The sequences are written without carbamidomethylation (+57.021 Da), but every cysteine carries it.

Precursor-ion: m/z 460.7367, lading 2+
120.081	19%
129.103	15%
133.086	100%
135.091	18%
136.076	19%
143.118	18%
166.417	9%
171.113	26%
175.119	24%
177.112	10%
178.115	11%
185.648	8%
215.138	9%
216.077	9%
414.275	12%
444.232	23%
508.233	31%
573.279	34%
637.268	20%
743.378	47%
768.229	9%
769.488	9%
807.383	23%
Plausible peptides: {"LGIEWM(+15.99)R": "80%", "LGIEW(+15.99)MR": "15%"}
Taxon: Homo sapiens
Identified fragments, taking the likeliest candidate: 143.118 is a2 | 171.113 is b2 | 175.119 is y1 | 444.232 is y3-CH4SO | 508.233 is y3 | 573.279 is y4-CH4SO | 637.268 is y4 | 743.378 is y6-CH4SO | 807.383 is y6

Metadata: Organism: Homo sapiens. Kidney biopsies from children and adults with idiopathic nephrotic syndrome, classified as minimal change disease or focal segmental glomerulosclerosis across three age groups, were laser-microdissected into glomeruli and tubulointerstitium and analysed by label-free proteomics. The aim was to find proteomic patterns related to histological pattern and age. Experimental condition: material: laser-microdissected kidney biopsy tissue (FFPE); clinical group: idiopathic nephrotic syndrome. Digested with trypsin. Peptides were fragmented with HCD and the spectra were recorded on Orbitrap Exploris 480.